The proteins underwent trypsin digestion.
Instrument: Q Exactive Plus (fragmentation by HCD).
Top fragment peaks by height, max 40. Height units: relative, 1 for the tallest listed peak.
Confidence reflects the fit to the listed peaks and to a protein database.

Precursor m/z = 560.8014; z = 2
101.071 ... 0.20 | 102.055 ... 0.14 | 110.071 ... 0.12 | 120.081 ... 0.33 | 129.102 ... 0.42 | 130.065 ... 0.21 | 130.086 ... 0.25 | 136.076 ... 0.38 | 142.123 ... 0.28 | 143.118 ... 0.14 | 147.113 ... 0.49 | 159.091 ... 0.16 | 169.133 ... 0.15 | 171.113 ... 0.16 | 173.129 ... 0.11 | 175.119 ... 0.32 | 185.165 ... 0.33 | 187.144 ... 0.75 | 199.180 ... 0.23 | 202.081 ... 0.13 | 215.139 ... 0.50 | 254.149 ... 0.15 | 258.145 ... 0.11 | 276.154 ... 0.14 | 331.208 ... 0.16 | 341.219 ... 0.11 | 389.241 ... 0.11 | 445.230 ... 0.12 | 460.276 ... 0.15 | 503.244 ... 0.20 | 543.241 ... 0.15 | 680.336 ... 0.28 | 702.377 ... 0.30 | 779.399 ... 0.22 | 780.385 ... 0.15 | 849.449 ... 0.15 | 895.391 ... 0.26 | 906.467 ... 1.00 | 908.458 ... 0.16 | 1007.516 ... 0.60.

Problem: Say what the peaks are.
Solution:
147.113: y1 +K
276.154: y2 +E
389.241: y3 +L
460.276: y4 +A
702.377: y6 +NQ
849.449: y7 +F
906.467: y8 +G
1007.516: y9 +T
215.139: b2 +IT
129.102: y1-18
130.086: y1-17
258.145: y2-18
254.149: b3-18
187.144: a2
101.071: imm Q
102.055: imm E
120.081: imm F

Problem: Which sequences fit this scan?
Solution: ITGFNQALEK (99%)

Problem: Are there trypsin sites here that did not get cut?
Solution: Missed cleavages: none.

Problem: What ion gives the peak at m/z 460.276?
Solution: m/z 460.276 represents y4, namely the last 4 residues (ALEK), charge 1+.